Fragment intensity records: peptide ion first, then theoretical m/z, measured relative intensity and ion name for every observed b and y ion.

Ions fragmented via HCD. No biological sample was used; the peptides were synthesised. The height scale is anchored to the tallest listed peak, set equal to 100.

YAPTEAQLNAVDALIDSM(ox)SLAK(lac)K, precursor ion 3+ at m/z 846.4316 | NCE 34
147.113 71 y(1)
235.108 39 b(2)
332.160 21 b(3)
347.229 24 y(2)
418.266 35 y(3)
690.358 86 y(12)(2+)
761.346 34 b(7)
852.450 53 y(7)
967.477 85 y(8)
988.473 45 b(9)
1080.561 100 y(9)
1187.612 27 y(22)(2+)
1379.709 52 y(12)

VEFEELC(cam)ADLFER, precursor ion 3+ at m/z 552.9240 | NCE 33
175.119 100 y(1)
226.119 10 y(3)(2+)
229.118 33 b(2)
304.162 16 y(2)
376.187 8 b(3)
451.230 54 y(3)
505.229 12 b(4)
564.314 70 y(4)
634.272 26 b(5)
679.341 69 y(5)
714.827 7 y(11)(2+)
750.378 62 y(6)
910.409 29 y(7)

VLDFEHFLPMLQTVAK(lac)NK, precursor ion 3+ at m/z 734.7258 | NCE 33
147.113 14 y(1)
213.160 10 b(2)
261.156 41 y(2)
328.187 6 b(3)
461.272 39 y(3)
532.309 73 y(4)
549.785 15 b(9)(2+)
601.334 10 y(10)(2+)
631.377 37 y(5)
732.425 64 y(6)
741.357 25 b(6)
860.484 21 y(7)
888.425 60 b(7)
1001.509 100 b(8)
1201.661 10 y(10)
1229.602 54 b(10)
1342.686 16 b(11)

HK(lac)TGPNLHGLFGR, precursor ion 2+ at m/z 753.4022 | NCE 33
175.119 7 y(1)
232.140 3 y(2)
338.182 65 b(2)
379.209 5 y(3)
439.230 6 b(3)
492.293 2 y(4)
496.251 3 b(4)
505.780 2 y(9)(2+)
507.759 3 b(9)(2+)
534.291 5 y(10)(2+)
549.314 12 y(5)
584.815 4 y(11)(2+)
684.873 10 y(12)(2+)
686.373 14 y(6)
707.347 2 b(6)
799.457 4 y(7)
820.431 3 b(7)
913.500 3 y(8)
957.490 4 b(8)
1010.553 13 y(9)
1014.512 1 b(9)
1067.574 36 y(10)
1127.596 2 b(10)
1168.622 100 y(11)
1368.738 23 y(12)

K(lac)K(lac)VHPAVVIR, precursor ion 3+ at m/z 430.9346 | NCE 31
175.119 53 y(1)
201.123 17 b(2)(2+)
243.674 1 y(4)(2+)
279.192 1 y(5)(2+)
288.203 14 y(2)
319.187 19 b(4)(2+)
327.719 100 y(6)(2+)
367.713 9 b(5)(2+)
387.271 39 y(3)
396.248 25 y(7)(2+)
401.239 44 b(2)
403.232 26 b(6)(2+)
445.782 8 y(8)(2+)
452.766 6 b(7)(2+)
486.340 70 y(4)
500.308 38 b(3)
502.300 4 b(8)(2+)
545.840 25 y(9)(2+)
557.377 74 y(5)
637.367 56 b(4)
654.430 91 y(6)
791.489 7 y(7)
805.457 4 b(6)
890.557 2 y(8)
904.525 2 b(7)
1003.594 3 b(8)

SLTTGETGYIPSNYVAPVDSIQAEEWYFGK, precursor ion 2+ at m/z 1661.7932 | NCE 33
147.113 11 y(1)
201.123 28 b(2)
204.134 49 y(2)
302.171 25 b(3)
351.203 100 y(3)
514.266 86 y(4)
589.283 22 b(6)
690.330 17 b(7)
700.345 83 y(5)
747.352 42 b(8)
829.388 56 y(6)
910.415 81 b(9)
958.430 46 y(7)
1023.499 47 b(10)
1029.468 70 y(8)
1157.526 54 y(9)
1357.642 56 y(11)
1472.669 31 y(12)
1668.790 84 y(14)
1739.828 44 y(15)

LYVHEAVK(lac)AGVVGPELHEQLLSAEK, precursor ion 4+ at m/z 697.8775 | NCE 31
147.113 8 y(1)
257.145 2 b(4)(2+)
276.155 3 y(2)
277.155 4 b(2)
321.666 1 b(5)(2+)
338.187 1 b(8)(3+)
347.193 2 y(3)
376.223 1 b(3)
406.719 1 b(7)(2+)
434.225 4 y(4)
459.251 1 y(8)(2+)
465.249 1 y(12)(3+)
506.777 3 b(8)(2+)
513.282 1 b(4)
541.291 2 b(15)(3+)
542.295 3 b(9)(2+)
547.309 2 y(5)
570.806 6 b(10)(2+)
620.340 3 b(11)(2+)
642.325 2 b(5)
648.843 3 y(11)(2+)
659.693 1 y(18)(3+)
660.393 1 y(6)
697.370 100 y(12)(2+)
698.385 85 b(13)(2+)
710.372 1 b(19)(3+)
713.362 6 b(6)
725.880 26 y(13)(2+)
759.409 1 y(21)(3+)
775.415 13 y(14)(2+)
788.451 2 y(7)
812.430 17 b(7)
824.949 4 y(15)(2+)
838.451 1 b(23)(3+)
853.460 6 y(16)(2+)
888.978 4 y(17)(2+)
892.473 1 y(24)(3+)
917.494 4 y(8)
1012.546 5 b(8)
1038.570 1 y(19)(2+)
1054.553 4 y(9)
1083.583 3 b(9)
1140.605 6 b(10)
1167.637 2 y(10)
1239.673 2 b(11)
1256.674 1 y(23)(2+)
1296.679 1 y(11)
1393.732 1 y(12)
1450.754 1 y(13)
1549.822 1 y(14)

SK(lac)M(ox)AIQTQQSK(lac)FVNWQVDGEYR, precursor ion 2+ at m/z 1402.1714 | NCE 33
175.119 40 y(1)
288.155 68 b(2)
338.182 38 y(2)
435.191 40 b(3)
506.228 47 b(4)
524.246 100 y(4)
619.312 31 b(5)
639.273 29 y(5)
738.342 29 y(6)
866.400 33 y(7)
1052.480 35 y(8)
1166.522 58 y(9)
1265.591 28 y(10)
1412.659 25 y(11)
1612.775 16 y(12)

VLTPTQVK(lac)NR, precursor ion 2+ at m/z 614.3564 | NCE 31
175.119 14 y(1)
213.160 73 b(2)
289.162 8 y(2)
314.207 19 b(3)
358.706 3 y(5)(2+)
409.230 7 y(6)(2+)
411.260 1 b(4)
457.756 63 y(7)(2+)
489.278 20 y(3)
508.280 36 y(8)(2+)
564.822 1 y(9)(2+)
588.346 20 y(4)
716.405 24 y(5)
817.453 27 y(6)
914.505 100 y(7)
1015.553 32 y(8)
1128.637 1 y(9)

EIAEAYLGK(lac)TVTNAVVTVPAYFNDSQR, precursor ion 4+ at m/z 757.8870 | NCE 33
175.119 4 y(1)
243.134 7 b(2)
303.178 1 y(2)
314.171 4 b(3)
383.678 1 y(6)(2+)
390.210 11 y(3)
443.214 3 b(4)
465.209 1 y(7)(2+)
505.237 4 y(4)
514.251 6 b(5)
549.254 25 y(9)(2+)
574.795 1 b(10)(2+)
598.788 1 y(10)(2+)
619.279 13 y(5)
624.330 1 b(11)(2+)
649.312 2 y(11)(2+)
674.853 1 b(12)(2+)
677.314 9 b(6)
766.348 18 y(6)
767.393 2 b(14)(2+)
790.398 6 b(7)
816.928 1 b(15)(2+)
847.420 2 b(8)
929.411 20 y(7)
1000.448 12 y(8)
1047.536 3 b(9)
1091.561 3 y(19)(2+)
1097.501 100 y(9)
1148.583 1 b(10)
1196.569 4 y(10)
1247.652 1 b(11)
1293.664 1 y(23)(2+)
1297.617 9 y(11)
1396.686 5 y(12)
1495.754 1 y(13)
1533.780 2 b(14)